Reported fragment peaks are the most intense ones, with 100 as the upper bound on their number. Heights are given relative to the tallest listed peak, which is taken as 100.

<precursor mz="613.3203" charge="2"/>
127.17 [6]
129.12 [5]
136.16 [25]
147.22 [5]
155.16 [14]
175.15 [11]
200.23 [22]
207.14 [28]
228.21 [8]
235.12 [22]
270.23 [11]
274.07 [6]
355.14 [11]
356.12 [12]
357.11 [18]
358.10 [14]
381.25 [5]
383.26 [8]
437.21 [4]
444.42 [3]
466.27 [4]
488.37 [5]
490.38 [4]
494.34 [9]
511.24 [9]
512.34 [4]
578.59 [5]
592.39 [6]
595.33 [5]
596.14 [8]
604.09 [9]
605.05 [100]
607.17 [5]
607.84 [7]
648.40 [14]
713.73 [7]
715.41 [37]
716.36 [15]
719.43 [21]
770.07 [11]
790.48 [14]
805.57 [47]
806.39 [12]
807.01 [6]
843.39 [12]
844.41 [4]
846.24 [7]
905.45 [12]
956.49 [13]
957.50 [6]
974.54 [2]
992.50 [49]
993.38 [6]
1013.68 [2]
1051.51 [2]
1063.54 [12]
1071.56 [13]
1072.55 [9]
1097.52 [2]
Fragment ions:
y1 175.15
y5 715.41
y6 843.39
y7 956.49
y8 1071.56
b1 155.16
b2 270.23
b3 383.26
b4 511.24
b8 1051.51
b4-17 494.34
b7-17 905.45
a1 127.17
a3 355.14
b4 13C 512.34
y5 13C 716.36
y6 13C 844.41
y7 13C 957.50
y8 13C 1072.55
Top candidate: [+26.0157]-KDIQPWQER (likely)
Observed mass: 1224.626 Da

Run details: Source organism: Arabidopsis thaliana. The sample: material: seedlings; time: 10 days old. Protease for the digest: trypsin. For these measurements the instrument was Orbitrap Fusion. Expect fragment mass errors of up to 0.5 m/z.